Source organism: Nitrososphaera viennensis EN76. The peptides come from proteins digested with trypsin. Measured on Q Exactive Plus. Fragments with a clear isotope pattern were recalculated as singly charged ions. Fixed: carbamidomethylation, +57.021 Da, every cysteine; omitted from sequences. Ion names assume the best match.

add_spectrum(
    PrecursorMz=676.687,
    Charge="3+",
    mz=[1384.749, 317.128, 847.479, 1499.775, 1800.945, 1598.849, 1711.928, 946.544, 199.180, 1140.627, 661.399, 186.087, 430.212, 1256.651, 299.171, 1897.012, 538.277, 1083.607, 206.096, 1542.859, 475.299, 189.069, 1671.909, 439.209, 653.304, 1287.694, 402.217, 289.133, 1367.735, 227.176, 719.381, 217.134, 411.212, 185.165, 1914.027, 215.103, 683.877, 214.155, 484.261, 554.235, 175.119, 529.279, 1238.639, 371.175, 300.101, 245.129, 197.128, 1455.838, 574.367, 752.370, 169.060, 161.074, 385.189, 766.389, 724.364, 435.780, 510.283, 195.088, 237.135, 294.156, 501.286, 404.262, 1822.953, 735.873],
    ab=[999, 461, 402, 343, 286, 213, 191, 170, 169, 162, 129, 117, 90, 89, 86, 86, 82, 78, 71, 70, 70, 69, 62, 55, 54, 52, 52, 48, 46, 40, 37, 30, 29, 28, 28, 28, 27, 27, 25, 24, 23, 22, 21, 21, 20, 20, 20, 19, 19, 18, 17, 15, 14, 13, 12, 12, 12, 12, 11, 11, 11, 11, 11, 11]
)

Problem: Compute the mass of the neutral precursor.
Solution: The expression (m/z − 1.00728) × 3 evaluates to 2027.039 Da.

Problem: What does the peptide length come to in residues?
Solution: Length: 18 residues.

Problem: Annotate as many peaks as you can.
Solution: 404.262: y3 | 475.299: y4 | 574.367: y5 | 661.399: y6 | 847.479: y7 | 946.544: y8 | 1083.607: y9 | 1140.627: y10 | 1287.694: y11 | 1384.749: y12 | 1499.775: y13 | 1598.849: y14 | 1711.928: y15 | 1897.012: y17 | 189.069: b2 | 317.128: b3 | 430.212: b4 | 529.279: b5 | 683.877: y12-H2O²⁺ | 1822.953: y16-NH3 | 300.101: b3-NH3 | 161.074: a2 | 289.133: a3 | 402.217: a4 | 501.286: a5 | 186.087: int GQ | 195.088: int GH | 215.103: int VD | 217.134: int PF-CO | 237.135: int HV | 245.129: int PF | 294.156: int GHV | 299.171: int GQL | 439.209: int PFGH | 538.277: int PFGHV

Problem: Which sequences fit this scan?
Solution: MGQLVDPFGHVWSVATRK [0.99]